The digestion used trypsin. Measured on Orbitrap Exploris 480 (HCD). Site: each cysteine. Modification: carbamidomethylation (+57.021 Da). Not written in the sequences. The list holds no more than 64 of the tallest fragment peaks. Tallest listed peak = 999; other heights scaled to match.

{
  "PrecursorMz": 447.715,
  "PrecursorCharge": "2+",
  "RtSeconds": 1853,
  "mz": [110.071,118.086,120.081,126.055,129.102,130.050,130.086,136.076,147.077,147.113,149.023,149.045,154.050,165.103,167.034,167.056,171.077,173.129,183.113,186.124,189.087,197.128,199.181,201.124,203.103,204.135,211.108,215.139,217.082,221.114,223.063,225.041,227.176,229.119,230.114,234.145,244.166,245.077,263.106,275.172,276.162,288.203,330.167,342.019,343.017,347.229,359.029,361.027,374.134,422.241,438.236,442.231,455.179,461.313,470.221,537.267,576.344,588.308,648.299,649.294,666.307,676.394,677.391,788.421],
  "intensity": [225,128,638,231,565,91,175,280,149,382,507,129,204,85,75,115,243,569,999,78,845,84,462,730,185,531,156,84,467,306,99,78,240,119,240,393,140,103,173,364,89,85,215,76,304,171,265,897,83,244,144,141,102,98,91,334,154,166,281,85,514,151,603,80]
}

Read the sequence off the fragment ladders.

The precursor m/z of 447.715 at charge 2+ translates to a neutral mass of 893.415 Da.

y series (read from the C-terminus; start 19.018, water plus a proton):
y1 147.113: +128.095 = K
y2 204.135: +57.022 = G
y3 275.172: +71.037 = A
y4 422.241: +147.069 = F
y5 537.267: +115.026 = D
y6 666.307: +129.040 = E
Beyond the last y ion, up to the whole peptide (MH+): 228.12 = a gap consistent with D + L/I, or E + V

These singly charged ions give only part of the sequence: <228.12>EDFAGK.

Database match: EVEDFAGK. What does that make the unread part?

228.12 Da is EV, whose residues add up to 228.111.
Calculated mass 893.413 Da; observed 893.415 Da.

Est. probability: 0.99
Interpreted peaks: 147.113 is y1+ +K, 204.135 is y2+ +G, 275.172 is y3+ +A, 422.241 is y4+ +F, 537.267 is y5+ +D, 666.307 is y6+ +E, 229.119 is b2+ +EV, 129.102 is y1-H2O+, 130.086 is y1-NH3+, 186.124 is y2-H2O+, 648.299 is y6-H2O+, 211.108 is b2-H2O+, 455.179 is b4-H2O+, 201.124 is a2+, 330.167 is a3+, 120.081 is Imm-F